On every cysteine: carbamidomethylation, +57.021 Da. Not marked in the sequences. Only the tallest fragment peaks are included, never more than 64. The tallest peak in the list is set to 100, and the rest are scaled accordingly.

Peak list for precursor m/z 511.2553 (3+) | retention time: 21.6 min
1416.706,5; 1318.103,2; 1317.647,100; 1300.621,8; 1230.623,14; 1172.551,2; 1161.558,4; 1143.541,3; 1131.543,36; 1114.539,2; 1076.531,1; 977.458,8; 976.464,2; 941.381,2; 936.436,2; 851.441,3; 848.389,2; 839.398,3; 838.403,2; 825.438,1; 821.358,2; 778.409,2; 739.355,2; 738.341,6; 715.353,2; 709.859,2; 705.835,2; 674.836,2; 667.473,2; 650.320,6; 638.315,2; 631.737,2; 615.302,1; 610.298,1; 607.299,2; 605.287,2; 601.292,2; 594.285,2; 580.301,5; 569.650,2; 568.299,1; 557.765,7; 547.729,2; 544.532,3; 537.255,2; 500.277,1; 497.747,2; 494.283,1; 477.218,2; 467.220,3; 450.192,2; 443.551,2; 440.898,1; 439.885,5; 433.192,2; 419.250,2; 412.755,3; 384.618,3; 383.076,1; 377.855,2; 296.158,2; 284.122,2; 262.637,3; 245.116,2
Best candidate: DVSVHREEIYER - almost certain
Elemental formula: C65H102N20O23; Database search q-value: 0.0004; Order not shown by the fragments: Y10-R12
Assignments: y3 467.220 | y4 580.301 | y6 838.403 | y7 2+ 497.747 | y8 1131.543 | y9 1230.623 | y10 1317.647 | y10 3+ 439.885 | y11 1416.706 | y3-NH3 450.192 | y6-NH3 821.358 | y7-H2O 976.464 | y7-NH3 977.458 | y8-NH3 1114.539 | y8-NH3 2+ 557.765 | y9-NH3 2+ 607.299 | y10-NH3 1300.621 | y10-H2O 2+ 650.320 | b3-H2O 284.122

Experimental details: Protease used: trypsin. For these measurements the instrument was timsTOF Pro.